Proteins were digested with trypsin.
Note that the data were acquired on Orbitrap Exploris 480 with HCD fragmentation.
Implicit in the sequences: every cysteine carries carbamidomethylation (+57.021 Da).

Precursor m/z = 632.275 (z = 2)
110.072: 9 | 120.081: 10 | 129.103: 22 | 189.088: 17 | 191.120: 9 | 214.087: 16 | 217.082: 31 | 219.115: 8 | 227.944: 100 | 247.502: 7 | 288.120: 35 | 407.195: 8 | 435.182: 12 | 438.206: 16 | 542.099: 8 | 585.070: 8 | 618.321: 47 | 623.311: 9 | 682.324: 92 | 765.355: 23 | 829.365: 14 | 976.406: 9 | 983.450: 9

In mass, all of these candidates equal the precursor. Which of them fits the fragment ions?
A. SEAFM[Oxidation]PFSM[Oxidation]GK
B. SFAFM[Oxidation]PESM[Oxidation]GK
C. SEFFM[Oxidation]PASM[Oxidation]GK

Option A. Match counts for b and y ions: 6 for A, 1 for B and 2 for C.

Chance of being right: 99%
Peak annotations:
  120.081 F immonium
  129.103 y1-H2O
  189.088 a2
  191.120 internal AF-CO
  217.082 b2
  219.115 internal AF
  288.120 b3
  407.195 a4
  435.182 b4
  438.206 y4
  618.321 y6-CH4SO
  682.324 y6
  829.365 y7